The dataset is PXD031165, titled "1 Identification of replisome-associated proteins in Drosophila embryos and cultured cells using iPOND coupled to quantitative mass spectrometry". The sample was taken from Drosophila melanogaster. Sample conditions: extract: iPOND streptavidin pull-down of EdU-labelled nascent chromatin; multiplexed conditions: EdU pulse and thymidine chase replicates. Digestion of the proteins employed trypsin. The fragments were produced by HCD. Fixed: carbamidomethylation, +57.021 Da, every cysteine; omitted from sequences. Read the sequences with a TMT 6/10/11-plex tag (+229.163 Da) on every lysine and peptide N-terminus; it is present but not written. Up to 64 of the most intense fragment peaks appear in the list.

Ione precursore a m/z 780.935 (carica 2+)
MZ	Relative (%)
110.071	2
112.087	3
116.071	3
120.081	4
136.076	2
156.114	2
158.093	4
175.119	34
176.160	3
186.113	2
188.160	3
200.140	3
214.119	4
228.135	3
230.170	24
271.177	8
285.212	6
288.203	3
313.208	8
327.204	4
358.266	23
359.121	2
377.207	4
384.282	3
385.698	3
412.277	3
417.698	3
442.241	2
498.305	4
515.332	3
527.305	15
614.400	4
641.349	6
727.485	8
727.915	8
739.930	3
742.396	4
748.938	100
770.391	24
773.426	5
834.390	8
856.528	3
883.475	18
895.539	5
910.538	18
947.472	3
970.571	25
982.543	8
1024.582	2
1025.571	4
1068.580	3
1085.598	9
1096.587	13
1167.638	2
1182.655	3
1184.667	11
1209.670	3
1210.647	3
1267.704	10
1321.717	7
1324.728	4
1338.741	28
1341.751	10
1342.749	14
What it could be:
- M(ox)VDNEIVNILR: secure
Modified residues: oxidation on M1 | Formula: C64[13C]4H118N17[15N]O21S | Calculated monoisotopic mass: 1559.8544 Da | Share of listed intensity explained: 63% | Bond coverage: 9 of 10
Fragment annotation:
- precursor-CH4SO++, 748.938
- y1+, 175.119
- y8+, 970.571
- b5-CH4SO+, 770.391
- whole tag, 230.170
- b6-CH4SO+, 883.475
- b3-CH4SO+, 527.305
- b8-CH4SO+, 1096.587
- y10+, 1184.667
- y9+, 1085.598
- b7-CH4SO+, 982.543
- b5+, 834.390
- y2-NH3+, 271.177
- y6+, 727.485
- b4-CH4SO+, 641.349
- y4-NH3+, 498.305
- y1-NH3+, 158.093
- y5+, 614.400
- b1+, 377.207
- int. IVN, 327.204
- b6+, 947.472
- b2-CH4SO+, 412.277
- y2+, 288.203
- b9-CH4SO+, 1209.670
- y9-NH3+, 1068.580
- y7+, 856.528
- y4+, 515.332
- imm R-NH3, 112.087
- y10-NH3+, 1167.638
- int. DNE, 359.121